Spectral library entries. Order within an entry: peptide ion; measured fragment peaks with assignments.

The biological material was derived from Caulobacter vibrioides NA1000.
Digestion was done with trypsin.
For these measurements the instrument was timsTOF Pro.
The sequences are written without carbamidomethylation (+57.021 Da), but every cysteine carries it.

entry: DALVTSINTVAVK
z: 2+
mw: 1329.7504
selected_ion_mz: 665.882
mz_array: [272.158, 300.154, 300.166, 300.174, 372.736, 383.185, 387.180, 399.219, 451.757, 458.259, 470.227, 488.247, 499.255, 507.805, 517.332, 544.665, 551.280, 555.297, 558.664, 562.669, 569.290, 570.300, 581.297, 631.373, 638.310, 656.880, 744.461, 768.421, 786.438, 814.484, 831.493, 914.519, 932.500, 932.542, 933.533, 1031.611, 1144.705, 1151.604, 1313.749, 1331.719]
intensity_array: [0.12, 0.48, 0.06, 0.04, 0.06, 0.05, 0.04, 0.28, 0.04, 0.05, 0.04, 0.12, 0.04, 0.04, 0.07, 0.04, 0.06, 0.06, 0.08, 0.04, 0.05, 0.04, 0.05, 0.26, 0.04, 0.05, 0.17, 0.05, 0.12, 0.04, 0.35, 0.09, 0.05, 1.00, 0.05, 0.53, 0.08, 0.05, 0.08, 0.08]
label: ["a3", "b3", null, null, "y7 2+", null, null, "b4", null, "y9-NH3 2+", null, null, null, "y10-NH3 2+", "y5", null, null, null, null, null, "b6-H2O", null, null, "y6", null, "prec-H2O 2+", "y7", null, null, null, "y8", "y9-H2O", null, "y9", null, "y10", "y11", null, null, null]
P(correct): 99%

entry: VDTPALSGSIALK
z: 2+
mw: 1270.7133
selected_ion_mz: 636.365
mz_array: [215.102, 260.195, 287.094, 304.162, 316.149, 318.142, 331.229, 399.162, 420.184, 455.180, 467.242, 491.804, 498.299, 514.719, 520.310, 520.812, 524.269, 556.272, 579.306, 588.363, 608.345, 675.401, 736.308, 788.487, 815.392, 859.518, 872.424, 889.464, 899.356, 899.382, 956.578, 970.407, 970.439, 983.418, 1023.488, 1057.622, 1057.626, 1172.645, 1251.707, 1254.715]
intensity_array: [0.04, 0.06, 0.03, 0.03, 0.08, 0.03, 0.03, 0.03, 0.03, 0.03, 0.03, 0.04, 0.05, 0.03, 0.16, 0.17, 0.06, 0.04, 0.04, 0.14, 0.03, 0.29, 0.10, 0.25, 0.03, 0.21, 0.03, 0.03, 0.04, 0.12, 1.00, 0.04, 0.03, 0.03, 0.05, 0.05, 0.31, 0.05, 0.05, 0.14]
label: ["b2", "y2", null, null, "b3", null, "y3", null, null, null, null, null, null, null, "y11-H2O 2+", "y11-NH3 2+", null, null, "b6-H2O", "y6", null, "y7", null, "y8", null, "y9", null, null, null, null, "y10", null, null, null, null, null, "y11", "y12", null, null]
P(correct): 99%

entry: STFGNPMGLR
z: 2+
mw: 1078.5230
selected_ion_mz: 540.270
mz_array: [287.160, 287.179, 288.130, 291.144, 302.114, 318.139, 319.135, 321.670, 327.654, 332.135, 345.227, 415.170, 422.215, 422.719, 438.219, 446.726, 455.264, 457.724, 461.210, 476.265, 491.193, 502.246, 509.251, 509.757, 522.260, 573.315, 573.338, 587.322, 606.316, 687.361, 703.388, 726.418, 744.380, 747.387, 755.360, 820.425, 881.443, 891.449, 892.476, 1061.509]
intensity_array: [0.03, 0.03, 0.03, 0.04, 0.03, 0.09, 0.07, 0.02, 0.02, 0.04, 0.03, 0.05, 0.03, 0.03, 0.03, 0.03, 0.02, 0.03, 0.04, 0.03, 0.03, 0.04, 0.03, 0.05, 0.04, 1.00, 0.03, 0.03, 0.03, 0.19, 0.03, 0.05, 0.53, 0.04, 0.04, 0.04, 0.04, 0.38, 0.03, 0.10]
label: ["y5 2+", null, null, null, null, "b3-H2O", null, null, null, null, "y3", null, null, null, null, null, null, null, null, "y4", null, null, null, null, null, "y5", null, null, null, "y6", null, null, "y7", null, null, null, null, "y8", null, null]
P(correct): 99%